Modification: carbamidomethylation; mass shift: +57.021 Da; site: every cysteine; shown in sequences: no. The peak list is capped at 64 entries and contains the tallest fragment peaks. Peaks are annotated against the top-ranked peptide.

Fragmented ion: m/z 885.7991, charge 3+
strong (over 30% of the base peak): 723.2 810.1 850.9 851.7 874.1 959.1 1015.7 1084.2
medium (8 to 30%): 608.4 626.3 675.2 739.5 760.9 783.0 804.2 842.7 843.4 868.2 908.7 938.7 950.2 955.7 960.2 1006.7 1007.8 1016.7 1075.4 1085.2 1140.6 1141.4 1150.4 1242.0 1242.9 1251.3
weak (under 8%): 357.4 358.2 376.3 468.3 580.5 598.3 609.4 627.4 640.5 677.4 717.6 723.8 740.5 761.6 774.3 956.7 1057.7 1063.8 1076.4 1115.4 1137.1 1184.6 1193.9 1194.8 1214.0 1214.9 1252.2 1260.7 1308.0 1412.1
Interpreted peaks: 357.4 -> y3; 675.2 -> y12++; 783.0 -> y14++; 850.9 -> y15++; 908.7 -> y16++; 959.1 -> y17++; 1015.7 -> y18++; 1084.2 -> y19++; 723.2 -> y19+++; 1140.6 -> y20++; 760.9 -> y20+++; 810.1 -> y21+++; 376.3 -> b3; 626.3 -> b5; 955.7 -> b8; 761.6 -> b13++; 1057.7 -> b18++; 1150.4 -> b20++; 1193.9 -> b21++; 1251.3 -> b22++; 950.2 -> y17-H2O++; 1006.7 -> y18-H2O++; 608.4 -> b5-H2O; 1184.6 -> b21-H2O++; 739.5 -> b6 or y13++; 609.4 -> b5-H2O M+1; 627.4 -> b5 M+1; 956.7 -> b8 M+1
Possible identities:
  EVFIHLTDK(+8.01)SETIR(+10.01)PELSNASDK(+8.01) (firm, 99%)
Mods: a heavy SILAC label on K9, a heavy SILAC label on R14 and a heavy SILAC label on K23
Formula: C96[13C]18H185N23[15N]8O40
Theoretical neutral mass: 2654.3762 Da
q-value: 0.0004
Order not fixed by the main ion series: E1-V2, S10-E11, T12-I13, R14-S18, N19-A20

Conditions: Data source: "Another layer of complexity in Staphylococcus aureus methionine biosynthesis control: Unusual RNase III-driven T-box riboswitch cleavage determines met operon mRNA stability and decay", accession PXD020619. Taxon: Staphylococcus aureus subsp. aureus str. Newman. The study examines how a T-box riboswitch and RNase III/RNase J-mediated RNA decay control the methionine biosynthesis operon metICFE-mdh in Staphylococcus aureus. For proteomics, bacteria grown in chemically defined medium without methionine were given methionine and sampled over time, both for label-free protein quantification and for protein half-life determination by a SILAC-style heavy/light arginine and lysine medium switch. Enzymatic digestion was performed using trypsin. MS2 resolution: low (0.5 m/z tolerance).